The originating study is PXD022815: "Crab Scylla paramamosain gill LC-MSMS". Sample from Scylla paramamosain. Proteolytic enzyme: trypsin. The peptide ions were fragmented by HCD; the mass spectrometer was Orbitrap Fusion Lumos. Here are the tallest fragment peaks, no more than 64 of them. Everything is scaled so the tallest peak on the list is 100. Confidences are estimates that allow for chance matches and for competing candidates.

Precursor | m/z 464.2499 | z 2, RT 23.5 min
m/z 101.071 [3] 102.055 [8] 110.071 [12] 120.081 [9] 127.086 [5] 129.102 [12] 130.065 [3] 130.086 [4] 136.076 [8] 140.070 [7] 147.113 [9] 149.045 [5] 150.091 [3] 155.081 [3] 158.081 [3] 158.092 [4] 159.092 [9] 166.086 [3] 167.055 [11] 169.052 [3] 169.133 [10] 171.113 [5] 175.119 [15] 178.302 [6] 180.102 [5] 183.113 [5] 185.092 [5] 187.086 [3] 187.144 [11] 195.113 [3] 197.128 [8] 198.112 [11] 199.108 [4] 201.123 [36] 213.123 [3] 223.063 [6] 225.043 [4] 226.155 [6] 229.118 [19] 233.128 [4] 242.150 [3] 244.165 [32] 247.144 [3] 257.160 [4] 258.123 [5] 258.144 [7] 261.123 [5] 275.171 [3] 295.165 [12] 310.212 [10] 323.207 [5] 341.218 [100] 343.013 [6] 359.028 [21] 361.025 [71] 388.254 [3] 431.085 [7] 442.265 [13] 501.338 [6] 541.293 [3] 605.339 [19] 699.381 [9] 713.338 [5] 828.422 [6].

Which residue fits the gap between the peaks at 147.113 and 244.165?
The step is 97.052; proline (P) has residue mass 97.053 and matches it.

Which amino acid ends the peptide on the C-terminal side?
K = lysine.

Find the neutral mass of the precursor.
First m/z − 1.00728, then × 2: 926.485 Da.

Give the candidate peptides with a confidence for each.
VEAWTPPK (prob. 0.99)

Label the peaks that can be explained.
immonium E 102.055, y1-H2O 129.102, y1-NH3 130.086, y1 147.113, immonium W 159.092, a2 201.123, y4-NH3^2+ 213.123, y2-H2O 226.155, b2 229.118, y2 244.165, y3-H2O 323.207, y3 341.218, y4 442.265, y6 699.381, y7 828.422

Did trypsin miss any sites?
Count: 0.